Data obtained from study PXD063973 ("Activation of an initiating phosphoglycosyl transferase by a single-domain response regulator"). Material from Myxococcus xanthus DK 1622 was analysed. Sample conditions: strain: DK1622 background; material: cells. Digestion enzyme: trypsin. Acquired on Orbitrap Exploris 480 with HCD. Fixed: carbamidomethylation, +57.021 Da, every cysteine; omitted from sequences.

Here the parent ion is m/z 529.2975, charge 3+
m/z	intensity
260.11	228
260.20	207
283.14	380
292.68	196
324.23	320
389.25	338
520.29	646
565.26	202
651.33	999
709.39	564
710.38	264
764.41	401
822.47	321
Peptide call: IALEPGQLLMMTIR
Assignment confidence: good, 90%
Alternative assignments: none found
Calculated mass: 1584.8732 Da
Precursor error: -1.6 ppm
Share of listed intensity explained: 72%
Protein match: Oxidoreductase alpha (Molybdopterin) subunit (MXAN_4341, Q1D4A9)
Cleavage: one end was not made by the enzyme
Order not fixed by the main ion series: I1-Q7, T12-R14
Fragment matches:
y3	389.25
y4	520.29
y5	651.33
y6	764.41
b7	709.39
b8	822.47
int(PGQ)	283.14